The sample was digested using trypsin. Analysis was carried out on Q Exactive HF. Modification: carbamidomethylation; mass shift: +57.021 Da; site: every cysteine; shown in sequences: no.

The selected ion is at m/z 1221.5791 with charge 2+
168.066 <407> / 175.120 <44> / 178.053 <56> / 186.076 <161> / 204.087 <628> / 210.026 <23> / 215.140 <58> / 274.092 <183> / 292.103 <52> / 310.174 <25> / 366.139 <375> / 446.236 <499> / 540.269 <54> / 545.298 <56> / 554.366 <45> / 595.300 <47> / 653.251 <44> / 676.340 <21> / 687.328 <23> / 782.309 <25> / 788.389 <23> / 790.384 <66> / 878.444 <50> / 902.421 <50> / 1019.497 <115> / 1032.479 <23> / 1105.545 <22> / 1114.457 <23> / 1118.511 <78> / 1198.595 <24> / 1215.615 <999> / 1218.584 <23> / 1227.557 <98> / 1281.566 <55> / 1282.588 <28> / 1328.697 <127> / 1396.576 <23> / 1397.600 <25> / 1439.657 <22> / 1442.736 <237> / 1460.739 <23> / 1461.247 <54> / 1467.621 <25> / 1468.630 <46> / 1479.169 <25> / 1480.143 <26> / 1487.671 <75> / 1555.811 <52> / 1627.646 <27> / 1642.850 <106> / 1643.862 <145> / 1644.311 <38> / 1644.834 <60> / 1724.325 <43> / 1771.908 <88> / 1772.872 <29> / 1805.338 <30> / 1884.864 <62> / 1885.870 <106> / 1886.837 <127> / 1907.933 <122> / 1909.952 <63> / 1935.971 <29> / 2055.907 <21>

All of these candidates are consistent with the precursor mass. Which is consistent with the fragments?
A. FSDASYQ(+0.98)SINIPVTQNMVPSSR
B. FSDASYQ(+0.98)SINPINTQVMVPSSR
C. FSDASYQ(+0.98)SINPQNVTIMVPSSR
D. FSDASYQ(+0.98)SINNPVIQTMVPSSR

A, sequence FSDASYQ(+0.98)SINIPVTQNMVPSSR.

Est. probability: 0.98
Ion assignments:
175.120 → y_1
446.236 → y_4
545.298 → y_5
676.340 → y_6
790.384 → y_7
1019.497 → y_9
1215.615 → y_11
1328.697 → y_12
1442.736 → y_13
1555.811 → y_14
1642.850 → y_15
1771.908 → y_16
1114.457 → b_10
1227.557 → b_11
1198.595 → y_11-NH3
653.251 → b_6-H2O
782.309 → b_7-H2O
1643.862 → y_15 M+1